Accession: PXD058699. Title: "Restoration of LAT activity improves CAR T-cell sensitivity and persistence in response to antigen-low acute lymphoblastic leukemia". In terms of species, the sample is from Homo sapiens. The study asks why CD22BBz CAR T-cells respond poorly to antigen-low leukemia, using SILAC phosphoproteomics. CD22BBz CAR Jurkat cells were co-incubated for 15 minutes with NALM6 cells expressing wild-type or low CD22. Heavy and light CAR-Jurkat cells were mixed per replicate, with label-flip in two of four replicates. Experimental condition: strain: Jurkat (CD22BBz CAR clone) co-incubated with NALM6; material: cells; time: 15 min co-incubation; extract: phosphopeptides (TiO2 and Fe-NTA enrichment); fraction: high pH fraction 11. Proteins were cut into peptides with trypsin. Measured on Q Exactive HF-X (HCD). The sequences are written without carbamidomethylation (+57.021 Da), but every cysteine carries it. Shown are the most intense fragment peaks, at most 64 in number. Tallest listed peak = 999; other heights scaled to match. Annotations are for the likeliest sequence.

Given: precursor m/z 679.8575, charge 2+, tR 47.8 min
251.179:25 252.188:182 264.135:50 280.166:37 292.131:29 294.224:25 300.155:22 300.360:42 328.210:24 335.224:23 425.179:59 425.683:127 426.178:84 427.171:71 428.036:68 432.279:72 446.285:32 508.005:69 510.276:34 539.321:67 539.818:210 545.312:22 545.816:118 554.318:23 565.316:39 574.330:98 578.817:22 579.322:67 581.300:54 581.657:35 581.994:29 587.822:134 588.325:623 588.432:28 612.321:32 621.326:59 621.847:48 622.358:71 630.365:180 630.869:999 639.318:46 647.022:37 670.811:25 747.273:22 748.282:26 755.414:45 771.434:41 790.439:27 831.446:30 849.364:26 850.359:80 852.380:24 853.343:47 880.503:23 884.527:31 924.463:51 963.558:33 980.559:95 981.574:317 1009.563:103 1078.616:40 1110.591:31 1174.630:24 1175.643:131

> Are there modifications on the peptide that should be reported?
Yes. To report: phosphorylation on S2, a SILAC label on K6 and a SILAC label on K11.

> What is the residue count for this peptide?
A total of 11 residues.

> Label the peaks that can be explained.
252.188 (y2 +TK[+4.0251]); 510.276 (y4 +EE); 639.318 (y5 +E); 771.434 (y6 +K[+4.0251]); 884.527 (y7 +I); 981.574 (y8 +P); 1078.616 (y9 +P); 539.818 (y9^2+); 963.558 (y8-H2O); 574.330 (y10-H3PO4^2+); 280.166 (b3-H3PO4); 831.446 (b7-H2O); 880.503 (b8-H3PO4); 1009.563 (b9-H3PO4); 1110.591 (b10-H3PO4); 630.869 (precursor-H3PO4^2+)

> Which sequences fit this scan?
IS[+79.9663]PPIK[+4.0251]EEETK[+4.0251] (very high, 99%)